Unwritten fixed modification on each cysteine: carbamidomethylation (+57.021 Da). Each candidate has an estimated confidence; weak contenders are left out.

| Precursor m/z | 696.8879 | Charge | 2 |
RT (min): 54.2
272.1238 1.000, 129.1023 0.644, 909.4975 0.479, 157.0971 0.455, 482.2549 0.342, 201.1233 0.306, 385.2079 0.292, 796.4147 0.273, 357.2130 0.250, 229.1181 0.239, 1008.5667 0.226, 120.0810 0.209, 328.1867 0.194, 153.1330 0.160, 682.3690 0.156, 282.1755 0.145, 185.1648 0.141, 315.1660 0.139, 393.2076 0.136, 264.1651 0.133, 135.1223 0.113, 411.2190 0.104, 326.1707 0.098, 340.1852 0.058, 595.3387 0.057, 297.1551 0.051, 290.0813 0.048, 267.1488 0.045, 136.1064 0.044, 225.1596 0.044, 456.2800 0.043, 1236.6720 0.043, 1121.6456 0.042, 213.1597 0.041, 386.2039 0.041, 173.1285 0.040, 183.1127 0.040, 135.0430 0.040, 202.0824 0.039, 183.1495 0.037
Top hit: GVDLVLNSLAEEK(+6)
Conf.: 99%
Modified residues: a heavy SILAC label on K13; Formula: C54[13C]6H103N15O22; Precursor neutral mass: 1391.761 Da; Order taken from the database: G1-V2
Labelled peaks:
* 153.1330 = y1
* 282.1755 = y2
* 411.2190 = y3
* 482.2549 = y4
* 595.3387 = y5
* 682.3690 = y6
* 796.4147 = y7
* 909.4975 = y8
* 1008.5667 = y9
* 1121.6456 = y10
* 1236.6720 = y11
* 157.0971 = b2
* 272.1238 = b3
* 385.2079 = b4
* 135.1223 = y1-H2O
* 136.1064 = y1-NH3
* 264.1651 = y2-H2O
* 393.2076 = y3-H2O
* 129.1023 = a2
* 357.2130 = a4
* 173.1285 = int(SL-CO)
* 183.1127 = int(SL-H2O)
* 185.1648 = int(LV-CO)
* 201.1233 = int(SL)
* 202.0824 = int(NS)
* 213.1597 = int(LV)
* 229.1181 = int(DL)
* 297.1551 = int(LNS-H2O)
* 315.1660 = int(LNS)
* 328.1867 = int(VDL)
* 386.2039 = int(NSLA)

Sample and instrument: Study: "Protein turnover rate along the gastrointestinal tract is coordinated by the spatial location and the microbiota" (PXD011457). The sample was prepared from Mus musculus. Conditions of this sample: treatment: germ-free. The sample was digested using trypsin. The peptide ions were fragmented by HCD.